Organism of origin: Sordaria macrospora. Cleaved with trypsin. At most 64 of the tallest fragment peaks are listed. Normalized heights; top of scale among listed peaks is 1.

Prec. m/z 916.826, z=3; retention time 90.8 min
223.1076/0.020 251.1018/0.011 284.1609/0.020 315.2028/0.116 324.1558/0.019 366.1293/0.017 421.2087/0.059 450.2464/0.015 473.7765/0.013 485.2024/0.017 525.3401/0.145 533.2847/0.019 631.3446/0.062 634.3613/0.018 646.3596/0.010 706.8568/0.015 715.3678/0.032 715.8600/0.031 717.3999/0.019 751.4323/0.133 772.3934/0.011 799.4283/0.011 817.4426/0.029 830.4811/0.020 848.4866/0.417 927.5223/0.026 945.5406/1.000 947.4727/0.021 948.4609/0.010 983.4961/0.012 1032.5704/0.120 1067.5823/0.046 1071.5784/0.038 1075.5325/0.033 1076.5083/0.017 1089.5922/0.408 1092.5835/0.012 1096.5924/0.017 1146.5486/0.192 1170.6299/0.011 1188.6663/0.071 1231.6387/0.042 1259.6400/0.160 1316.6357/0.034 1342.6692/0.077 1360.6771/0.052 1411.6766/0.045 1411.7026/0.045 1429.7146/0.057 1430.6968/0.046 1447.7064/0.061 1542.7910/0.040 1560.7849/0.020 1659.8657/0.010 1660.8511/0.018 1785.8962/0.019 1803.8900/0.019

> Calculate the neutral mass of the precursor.
Mass (neutral) 2747.456 Da, computed as (m/z − 1.00728) × 3.

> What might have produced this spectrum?
YSDFLALHQALTSLVGSPPPEPLPAK [99%]

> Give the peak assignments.
a2 223.1076
b2 251.1018
y3 315.2028
int PPE 324.1558
b3 366.1293
int PPPE 421.2087
int ALHQ 450.2464
y5 525.3401
int PPPEPL 631.3446
b13-H2O^2+ 715.3678
b13-NH3^2+ 715.8600
y7 751.4323
b14-NH3^2+ 772.3934
y8-H2O 830.4811
y8 848.4866
y9-H2O 927.5223
y9 945.5406
b8 947.4727
y10 1032.5704
y11-H2O 1071.5784
b9 1075.5325
y11 1089.5922
b10 1146.5486
y12 1188.6663
a11 1231.6387
b11 1259.6400
b12-H2O 1342.6692
b12 1360.6771
b13-H2O 1429.7146
b13-NH3 1430.6968
b13 1447.7064
b14-H2O 1542.7910
b14 1560.7849
b15 1659.8657
b17-H2O 1785.8962

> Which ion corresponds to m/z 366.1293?
m/z 366.1293 is assigned as b3, that is, the first 3 residues (YSD), charge 1+.

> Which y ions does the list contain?
y3, y5, y7, y8, y9, y10, y11 and y12.

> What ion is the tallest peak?
The ion y9 accounts for m/z 945.5406: the last 9 residues (PPPEPLPAK), charge 1+.